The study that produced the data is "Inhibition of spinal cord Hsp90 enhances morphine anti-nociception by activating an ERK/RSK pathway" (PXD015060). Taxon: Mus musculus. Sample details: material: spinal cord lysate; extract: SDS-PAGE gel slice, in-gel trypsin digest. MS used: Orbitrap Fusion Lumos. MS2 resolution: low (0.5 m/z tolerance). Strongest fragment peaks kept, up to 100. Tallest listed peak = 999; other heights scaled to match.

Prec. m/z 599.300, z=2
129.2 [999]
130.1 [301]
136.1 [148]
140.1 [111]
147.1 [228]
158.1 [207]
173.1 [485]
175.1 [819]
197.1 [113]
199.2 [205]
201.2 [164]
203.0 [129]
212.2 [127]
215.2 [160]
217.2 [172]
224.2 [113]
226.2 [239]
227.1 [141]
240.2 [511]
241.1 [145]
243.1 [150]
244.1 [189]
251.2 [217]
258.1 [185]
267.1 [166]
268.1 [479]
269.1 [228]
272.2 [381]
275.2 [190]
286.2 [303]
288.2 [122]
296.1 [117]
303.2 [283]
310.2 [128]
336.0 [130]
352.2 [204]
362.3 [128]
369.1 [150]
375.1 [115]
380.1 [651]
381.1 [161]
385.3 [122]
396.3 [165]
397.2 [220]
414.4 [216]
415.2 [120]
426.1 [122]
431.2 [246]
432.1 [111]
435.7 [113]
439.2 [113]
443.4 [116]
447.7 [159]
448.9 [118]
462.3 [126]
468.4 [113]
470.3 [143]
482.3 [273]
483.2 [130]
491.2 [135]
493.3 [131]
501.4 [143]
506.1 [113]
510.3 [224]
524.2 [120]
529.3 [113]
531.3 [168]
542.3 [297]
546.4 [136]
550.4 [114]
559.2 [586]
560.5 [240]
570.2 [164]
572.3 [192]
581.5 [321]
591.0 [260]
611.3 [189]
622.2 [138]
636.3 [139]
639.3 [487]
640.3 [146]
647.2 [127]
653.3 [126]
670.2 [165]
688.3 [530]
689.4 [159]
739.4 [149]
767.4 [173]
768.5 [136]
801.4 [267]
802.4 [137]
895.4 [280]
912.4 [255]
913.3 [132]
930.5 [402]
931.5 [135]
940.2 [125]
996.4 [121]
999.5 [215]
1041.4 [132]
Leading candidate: [Ammonia-loss]-QRELEQQQR [confident]
PTMs: ammonia loss on the N-terminus
Elemental formula: C48H80N18O18
Calculated monoisotopic mass: 1196.5898 Da
Bonds covered: 7 of 8
Observed mass: 1196.585 Da
Residues whose order the peaks leave open: Q1-R2
Fragment assignments:
| m/z | ion |
|---|---|
| 175.1 | y1 |
| 380.1 | b3-NH3 |
| 559.2 | y4 |
| 688.3 | y5 |
| 240.2 | a2 |
| 639.3 | b5 |
| 268.1 | b2 |
| 930.5 | y7 |
| 286.2 | y2-NH3 |
| 542.3 | y4-NH3 |
| 303.2 | y2 |
| 895.4 | b7 |
| 801.4 | y6 |
| 431.2 | y3 |
| 510.3 | b4 |
| 397.2 | b3 |
| 251.2 | b2-NH3 |
| 158.1 | y1-NH3 |
| 767.4 | b6 |
| 381.1 | b3-NH3 iso1 |
| 689.4 | y5 iso1 |
| 369.1 | a3 |
| 640.3 | b5 iso1 |
| 622.2 | b5-NH3 |
| 802.4 | y6 iso1 |
| 931.5 | y7 iso1 |